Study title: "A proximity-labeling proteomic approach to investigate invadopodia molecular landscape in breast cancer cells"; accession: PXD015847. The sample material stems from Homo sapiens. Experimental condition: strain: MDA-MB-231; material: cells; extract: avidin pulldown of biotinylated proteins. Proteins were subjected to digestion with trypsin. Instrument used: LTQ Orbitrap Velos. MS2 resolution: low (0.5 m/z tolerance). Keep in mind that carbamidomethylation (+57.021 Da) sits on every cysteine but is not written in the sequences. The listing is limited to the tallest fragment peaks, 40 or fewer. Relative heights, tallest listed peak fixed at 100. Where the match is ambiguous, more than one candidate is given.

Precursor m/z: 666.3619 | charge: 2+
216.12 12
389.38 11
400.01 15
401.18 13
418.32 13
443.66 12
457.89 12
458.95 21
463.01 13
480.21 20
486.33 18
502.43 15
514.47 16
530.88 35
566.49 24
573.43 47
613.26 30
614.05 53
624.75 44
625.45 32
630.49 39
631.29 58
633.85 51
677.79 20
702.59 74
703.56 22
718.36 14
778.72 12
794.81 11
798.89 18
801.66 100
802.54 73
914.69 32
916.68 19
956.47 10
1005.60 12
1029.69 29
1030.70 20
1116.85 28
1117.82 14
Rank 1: TNSDIVEALNKK, probability 99%
Modified residues: none | Error: +0.0 ppm | Share of listed intensity explained: 44% | Bonds covered: 8 of 11 | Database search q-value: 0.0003 | Source protein: Myocyte-specific enhancer factor 2A (MEF2A, Q02078) | Location: 80-91 | Species: Homo sapiens | Neutral mass: 1330.709 Da | Order not shown by the fragments: T1-N2, N10-K12
Annotated peaks: 801.66 = y7; 702.59 = y6; 573.43 = y5; 630.49 = b6; 914.69 = y8; 1029.69 = y9; 1116.85 = y10; 703.56 = y6+i; 1030.70 = y9+i; 514.47 = b5-NH3; 502.43 = y4; 1117.82 = y10+i; 418.32 = b4; 457.89 = y8^2; 216.12 = b2; 389.38 = y3